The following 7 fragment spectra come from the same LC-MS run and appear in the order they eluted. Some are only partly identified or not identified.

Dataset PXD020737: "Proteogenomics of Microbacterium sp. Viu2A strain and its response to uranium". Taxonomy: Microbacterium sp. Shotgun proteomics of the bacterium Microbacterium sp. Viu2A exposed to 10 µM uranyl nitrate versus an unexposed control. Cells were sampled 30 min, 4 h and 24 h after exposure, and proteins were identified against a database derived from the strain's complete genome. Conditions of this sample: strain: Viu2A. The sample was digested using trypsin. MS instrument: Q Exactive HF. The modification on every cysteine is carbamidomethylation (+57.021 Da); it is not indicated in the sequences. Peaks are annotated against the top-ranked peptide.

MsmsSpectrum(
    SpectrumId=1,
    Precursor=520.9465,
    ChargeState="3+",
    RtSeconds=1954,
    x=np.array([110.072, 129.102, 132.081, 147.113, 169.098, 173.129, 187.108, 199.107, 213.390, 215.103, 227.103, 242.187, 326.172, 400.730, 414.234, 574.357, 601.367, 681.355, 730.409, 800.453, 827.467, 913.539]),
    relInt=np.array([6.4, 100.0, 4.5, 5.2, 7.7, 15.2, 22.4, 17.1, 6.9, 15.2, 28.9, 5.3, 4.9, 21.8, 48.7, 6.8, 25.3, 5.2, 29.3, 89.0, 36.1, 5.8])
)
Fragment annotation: none
Match: unassigned

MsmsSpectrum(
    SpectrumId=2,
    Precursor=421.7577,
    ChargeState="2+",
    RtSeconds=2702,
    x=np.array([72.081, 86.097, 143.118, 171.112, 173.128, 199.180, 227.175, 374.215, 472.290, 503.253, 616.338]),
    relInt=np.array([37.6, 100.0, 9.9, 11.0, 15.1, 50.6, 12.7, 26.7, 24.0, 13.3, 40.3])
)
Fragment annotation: 374.215 y4, 503.253 y5 +E, 616.338 y6 +L, 227.175 b2 +IL, 199.180 a2, 86.097 immonium L/I
Match: ILLEAAGR - low, 60% / ILLEQAR - very low, 20%
More than one sequence is compatible with the scan.

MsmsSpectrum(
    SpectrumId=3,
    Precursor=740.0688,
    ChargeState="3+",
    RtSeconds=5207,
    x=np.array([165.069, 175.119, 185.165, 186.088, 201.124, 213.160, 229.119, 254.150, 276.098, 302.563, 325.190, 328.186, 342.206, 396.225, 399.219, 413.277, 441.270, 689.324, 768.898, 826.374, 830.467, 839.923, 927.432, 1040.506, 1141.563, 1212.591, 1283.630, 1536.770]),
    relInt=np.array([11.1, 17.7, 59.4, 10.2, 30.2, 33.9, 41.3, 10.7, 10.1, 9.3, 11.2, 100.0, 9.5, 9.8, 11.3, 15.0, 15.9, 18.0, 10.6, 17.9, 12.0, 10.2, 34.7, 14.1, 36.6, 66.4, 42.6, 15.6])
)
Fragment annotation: none
Match: no reliable match

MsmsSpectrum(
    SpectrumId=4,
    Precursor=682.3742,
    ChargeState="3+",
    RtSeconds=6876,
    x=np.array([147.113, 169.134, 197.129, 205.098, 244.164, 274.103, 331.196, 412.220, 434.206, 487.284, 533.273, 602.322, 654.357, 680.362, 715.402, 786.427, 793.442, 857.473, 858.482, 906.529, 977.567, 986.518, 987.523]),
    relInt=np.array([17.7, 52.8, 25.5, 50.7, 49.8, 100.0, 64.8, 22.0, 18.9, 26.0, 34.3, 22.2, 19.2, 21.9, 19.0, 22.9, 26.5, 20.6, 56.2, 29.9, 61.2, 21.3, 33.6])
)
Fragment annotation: none
Match: unassigned
Seems to contain ions of: FGASAVPVSQLEAALDGVSPK (3+), giving 147.113 y1, 205.098 b2, 244.164 y2, 331.196 y3, 434.206 b5, 487.284 y5, 533.273 b6, 715.402 y7, 857.473 y9, 986.518 y10

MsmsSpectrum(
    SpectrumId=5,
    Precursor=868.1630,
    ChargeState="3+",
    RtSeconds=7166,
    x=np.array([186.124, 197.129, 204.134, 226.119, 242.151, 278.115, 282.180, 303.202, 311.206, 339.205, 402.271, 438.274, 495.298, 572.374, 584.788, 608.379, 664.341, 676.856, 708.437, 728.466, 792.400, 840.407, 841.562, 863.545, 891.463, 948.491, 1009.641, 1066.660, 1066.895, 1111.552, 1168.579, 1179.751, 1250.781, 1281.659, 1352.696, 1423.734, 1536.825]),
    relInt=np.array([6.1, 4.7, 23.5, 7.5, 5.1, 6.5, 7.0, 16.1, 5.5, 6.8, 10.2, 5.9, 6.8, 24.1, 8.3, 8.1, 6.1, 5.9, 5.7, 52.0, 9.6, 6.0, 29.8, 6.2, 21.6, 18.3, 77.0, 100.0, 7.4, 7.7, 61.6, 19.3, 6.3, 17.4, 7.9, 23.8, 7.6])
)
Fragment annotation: none
Match: not identified

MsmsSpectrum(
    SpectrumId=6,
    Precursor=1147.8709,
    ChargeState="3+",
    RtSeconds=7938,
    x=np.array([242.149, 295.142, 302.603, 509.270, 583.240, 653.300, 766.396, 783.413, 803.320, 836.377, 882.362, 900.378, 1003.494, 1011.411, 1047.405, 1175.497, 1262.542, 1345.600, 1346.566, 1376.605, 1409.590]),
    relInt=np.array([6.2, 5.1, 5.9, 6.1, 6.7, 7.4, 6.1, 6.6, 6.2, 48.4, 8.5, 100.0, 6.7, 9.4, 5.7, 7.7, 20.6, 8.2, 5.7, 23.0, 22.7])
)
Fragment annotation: none
Match: unidentified

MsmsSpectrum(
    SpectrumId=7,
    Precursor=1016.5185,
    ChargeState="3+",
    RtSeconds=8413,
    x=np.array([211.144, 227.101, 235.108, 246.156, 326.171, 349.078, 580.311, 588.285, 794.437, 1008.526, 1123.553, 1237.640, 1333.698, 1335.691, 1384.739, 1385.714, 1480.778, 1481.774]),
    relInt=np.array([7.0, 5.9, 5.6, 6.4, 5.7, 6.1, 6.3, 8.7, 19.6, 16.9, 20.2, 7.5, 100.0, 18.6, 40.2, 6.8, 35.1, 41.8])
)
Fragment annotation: none
Match: no reliable match